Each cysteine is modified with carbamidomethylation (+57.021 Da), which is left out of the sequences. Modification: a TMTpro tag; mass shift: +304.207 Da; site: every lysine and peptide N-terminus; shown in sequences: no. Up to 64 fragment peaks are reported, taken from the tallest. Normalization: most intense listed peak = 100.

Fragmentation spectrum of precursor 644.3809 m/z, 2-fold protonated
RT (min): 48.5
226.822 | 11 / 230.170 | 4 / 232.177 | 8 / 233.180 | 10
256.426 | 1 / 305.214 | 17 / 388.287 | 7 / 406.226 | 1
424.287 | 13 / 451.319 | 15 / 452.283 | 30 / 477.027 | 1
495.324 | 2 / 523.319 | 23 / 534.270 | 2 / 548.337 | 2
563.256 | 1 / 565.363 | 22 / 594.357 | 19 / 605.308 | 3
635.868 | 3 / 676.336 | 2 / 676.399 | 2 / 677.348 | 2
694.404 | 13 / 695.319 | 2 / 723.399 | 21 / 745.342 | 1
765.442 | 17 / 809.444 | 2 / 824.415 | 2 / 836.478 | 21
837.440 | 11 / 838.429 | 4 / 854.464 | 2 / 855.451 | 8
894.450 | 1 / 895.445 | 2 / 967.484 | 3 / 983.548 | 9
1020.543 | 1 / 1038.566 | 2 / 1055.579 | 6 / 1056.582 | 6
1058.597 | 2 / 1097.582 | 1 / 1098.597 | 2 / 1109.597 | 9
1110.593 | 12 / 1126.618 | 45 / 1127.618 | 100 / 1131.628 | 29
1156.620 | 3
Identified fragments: 451.319 y1 +K, 694.404 y4 +DAG, 765.442 y5 +A, 836.478 y6 +A, 452.283 b1 +F, 523.319 b2 +A, 594.357 b3 +A, 837.440 b6 +DAG, 676.399 y4-H2O, 424.287 a1, 495.324 a2, 809.444 a6, 635.868 precursor-NH3²⁺, 305.214 tag ion
Match: FAADAGK
Certainty: 0.90
Other contenders: n/a
Chemical formula: C46[13C]14H96N10[15N]4O16
Precursor mass error: -0.6 ppm
Share of listed intensity explained: 35%
Bonds covered: 4 of 6
Residues whose order the peaks leave open: D4-G6

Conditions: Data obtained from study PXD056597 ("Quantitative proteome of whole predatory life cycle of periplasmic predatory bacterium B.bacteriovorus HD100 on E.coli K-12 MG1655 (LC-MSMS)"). Sample species: Bdellovibrio bacteriovorus HD100. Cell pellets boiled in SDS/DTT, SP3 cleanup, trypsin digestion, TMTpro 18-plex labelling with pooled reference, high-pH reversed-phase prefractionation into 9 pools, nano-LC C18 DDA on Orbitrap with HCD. Conditions of this sample: strain: HD100 and K-12 MG1655; material: cell pellet; genotype: wild type; medium: Ca/HEPES buffer. Digestion protease: trypsin. Instrument for these spectra: Orbitrap Fusion Lumos.